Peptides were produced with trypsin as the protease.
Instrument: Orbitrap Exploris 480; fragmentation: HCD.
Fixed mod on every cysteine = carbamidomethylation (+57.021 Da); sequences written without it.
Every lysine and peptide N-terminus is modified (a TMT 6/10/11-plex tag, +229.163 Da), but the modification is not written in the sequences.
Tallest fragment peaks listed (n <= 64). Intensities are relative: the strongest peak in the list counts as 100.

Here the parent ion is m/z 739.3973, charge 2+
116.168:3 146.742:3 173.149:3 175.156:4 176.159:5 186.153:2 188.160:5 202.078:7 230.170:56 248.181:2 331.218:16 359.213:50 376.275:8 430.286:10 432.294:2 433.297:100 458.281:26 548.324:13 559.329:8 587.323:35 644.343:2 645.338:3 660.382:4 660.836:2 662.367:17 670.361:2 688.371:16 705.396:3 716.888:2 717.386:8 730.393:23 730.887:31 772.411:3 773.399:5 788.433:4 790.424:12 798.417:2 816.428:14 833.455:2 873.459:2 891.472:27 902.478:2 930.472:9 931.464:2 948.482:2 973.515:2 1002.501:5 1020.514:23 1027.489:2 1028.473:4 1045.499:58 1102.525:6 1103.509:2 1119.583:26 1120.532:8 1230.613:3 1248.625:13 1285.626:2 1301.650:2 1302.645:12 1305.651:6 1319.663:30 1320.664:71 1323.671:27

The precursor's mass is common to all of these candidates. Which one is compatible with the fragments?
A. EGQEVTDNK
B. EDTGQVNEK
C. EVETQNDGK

Option C: EVETQNDGK. Matched b and y ion counts: 6 for A, 4 for B and 16 for C.

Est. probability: 0.99
Fragment matches: 230.170 tag ion | 331.218 a1 | 359.213 b1 | 376.275 y1 | 430.286 a2 | 433.297 y2 | 458.281 b2 | 548.324 y3 | 559.329 a3 | 587.323 b3 | 645.338 y4-NH3 | 662.367 y4 | 670.361 b4-H2O | 688.371 b4 | 730.393 precursor-H2O++ | 730.887 precursor-NH3++ | 772.411 y5-H2O | 773.399 y5-NH3 | 788.433 a5 | 790.424 y5 | 798.417 b5-H2O | 816.428 b5 | 873.459 y6-H2O | 891.472 y6 | 902.478 a6 | 930.472 b6 | 1002.501 y7-H2O | 1020.514 y7 | 1027.489 b7-H2O | 1028.473 b7-NH3 | 1045.499 b7 | 1102.525 b8 | 1119.583 y8